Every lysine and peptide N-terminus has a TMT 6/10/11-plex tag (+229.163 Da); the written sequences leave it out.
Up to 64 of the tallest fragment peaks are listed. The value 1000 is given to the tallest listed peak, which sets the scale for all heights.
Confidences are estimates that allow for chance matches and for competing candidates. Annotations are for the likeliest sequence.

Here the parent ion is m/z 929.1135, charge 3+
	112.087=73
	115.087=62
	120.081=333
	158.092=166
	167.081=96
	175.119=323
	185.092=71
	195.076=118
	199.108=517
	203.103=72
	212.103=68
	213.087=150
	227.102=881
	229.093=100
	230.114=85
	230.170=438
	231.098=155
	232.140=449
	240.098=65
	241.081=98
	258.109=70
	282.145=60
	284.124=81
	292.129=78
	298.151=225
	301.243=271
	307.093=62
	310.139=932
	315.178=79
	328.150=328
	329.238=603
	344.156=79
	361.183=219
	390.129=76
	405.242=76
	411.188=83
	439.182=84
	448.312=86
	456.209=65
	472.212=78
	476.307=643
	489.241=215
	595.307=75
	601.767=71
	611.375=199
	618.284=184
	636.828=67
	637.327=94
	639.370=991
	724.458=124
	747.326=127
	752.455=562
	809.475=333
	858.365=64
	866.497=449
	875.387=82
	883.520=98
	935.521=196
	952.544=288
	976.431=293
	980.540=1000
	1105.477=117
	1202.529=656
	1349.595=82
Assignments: 175.119 y1 +R, 232.140 y2 +G, 361.183 y3 +Q[Deamidated], 489.241 y4 +Q, 618.284 y5 +E, 747.326 y6 +E, 875.387 y7 +Q, 976.431 y8 +T, 1105.477 y9 +E, 1202.529 y10 +P, 601.767 y10++, 1349.595 y11 +F, 329.238 b1 +V, 476.307 b2 +F, 639.370 b3 +Y, 752.455 b4 +L, 809.475 b5 +G, 866.497 b6 +G, 980.540 b7 +N, 158.092 y1-NH3, 344.156 y3-NH3, 472.212 y4-NH3, 858.365 y7-NH3, 301.243 a1, 448.312 a2, 611.375 a3, 724.458 a4, 952.544 a7, 199.108 internal-PE-CO, 203.103 internal-ET-CO, 212.103 internal-NP, 213.087 internal-ET-H2O, 227.102 internal-PE, 229.093 internal-GGN, 230.114 internal-TQ, 231.098 internal-ET, 240.098 internal-QE-H2O, 258.109 internal-QE, 310.139 internal-PET-H2O, 328.150 internal-PET, 456.209 internal-PETQ, 112.087 Imm-R-NH3, 120.081 Imm-F, 230.170 whole tag
Best candidate: VFYLGGNPETEFPETQEEQQ[Deamidated]GR
Reliability: firm
Competing matches: none in contention
Mods: deamidation on Q20
Precursor error: +3.8 ppm
Share of listed intensity explained: 87%
Bonds covered: 18 of 21
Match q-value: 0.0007
Measured neutral mass: 2784.319 Da
Order taken from the database: P8-E11

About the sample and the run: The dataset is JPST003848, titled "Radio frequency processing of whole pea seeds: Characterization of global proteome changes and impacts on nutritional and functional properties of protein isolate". Organism: Lathyrus oleraceus subsp. oleraceus. Conditions of this sample: material: seed protein isolate. Peptides were generated by digestion with trypsin. Run on Q Exactive, fragmented with HCD.